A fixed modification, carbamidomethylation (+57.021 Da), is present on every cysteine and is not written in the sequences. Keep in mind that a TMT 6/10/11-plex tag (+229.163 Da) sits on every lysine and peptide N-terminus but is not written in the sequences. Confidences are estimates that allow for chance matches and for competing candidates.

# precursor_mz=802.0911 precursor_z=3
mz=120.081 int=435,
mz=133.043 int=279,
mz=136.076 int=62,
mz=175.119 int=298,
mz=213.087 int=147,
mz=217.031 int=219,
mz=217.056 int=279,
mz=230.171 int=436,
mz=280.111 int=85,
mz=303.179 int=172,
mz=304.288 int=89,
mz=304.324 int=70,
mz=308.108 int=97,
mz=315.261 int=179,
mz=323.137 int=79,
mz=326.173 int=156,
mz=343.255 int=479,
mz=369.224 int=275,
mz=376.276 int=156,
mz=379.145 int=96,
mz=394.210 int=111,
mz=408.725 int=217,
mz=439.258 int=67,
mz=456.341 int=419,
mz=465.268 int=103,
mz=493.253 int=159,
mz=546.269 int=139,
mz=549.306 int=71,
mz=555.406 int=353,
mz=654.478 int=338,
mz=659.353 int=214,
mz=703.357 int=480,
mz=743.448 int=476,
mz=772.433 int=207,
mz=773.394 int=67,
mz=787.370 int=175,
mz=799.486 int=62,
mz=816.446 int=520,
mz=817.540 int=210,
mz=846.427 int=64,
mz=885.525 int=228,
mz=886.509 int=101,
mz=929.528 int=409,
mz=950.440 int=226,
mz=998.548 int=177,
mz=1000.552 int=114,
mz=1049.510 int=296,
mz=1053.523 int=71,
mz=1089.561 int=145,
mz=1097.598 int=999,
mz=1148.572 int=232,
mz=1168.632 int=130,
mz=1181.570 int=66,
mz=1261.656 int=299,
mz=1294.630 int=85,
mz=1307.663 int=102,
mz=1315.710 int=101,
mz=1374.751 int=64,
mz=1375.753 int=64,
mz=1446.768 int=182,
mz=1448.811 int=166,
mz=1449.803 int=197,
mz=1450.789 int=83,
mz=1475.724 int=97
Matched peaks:
mz,ion
120.081,imm. F
133.043,imm. C(cam)
175.119,y1
230.171,cleaved tag
303.179,y2
326.173,PDL internal
379.145,CFA internal
439.258,PDLI internal
546.269,y4
549.306,y9^2+
659.353,y5
703.357,b5
772.433,y6
816.446,b6
885.525,y7
929.528,b7
1000.552,y8
1089.561,b8
1097.598,y9
1168.632,y10
1307.663,b10
1315.710,y11
1475.724,y12
Putative peptide: QSSGNLLCFAPDLIINEQR (firm)
Elemental formula: C101[13C]4H171N28[15N]O33S; Monoisotopic mass: 2403.2419 Da; Backbone bonds with an ion: 13 of 18; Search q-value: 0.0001; Neutral mass: 2403.251 Da

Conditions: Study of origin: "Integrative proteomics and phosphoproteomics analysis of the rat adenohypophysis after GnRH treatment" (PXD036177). This one is from Rattus norvegicus. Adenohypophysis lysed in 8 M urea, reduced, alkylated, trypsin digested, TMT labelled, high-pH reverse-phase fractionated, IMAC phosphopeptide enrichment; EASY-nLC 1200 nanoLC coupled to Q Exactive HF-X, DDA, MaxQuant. Sample conditions: material: adenohypophysis; multiplexed conditions: negative control and GnRH (gonadorelin) treated. Protease for the digest: trypsin. Fragmentation used: HCD.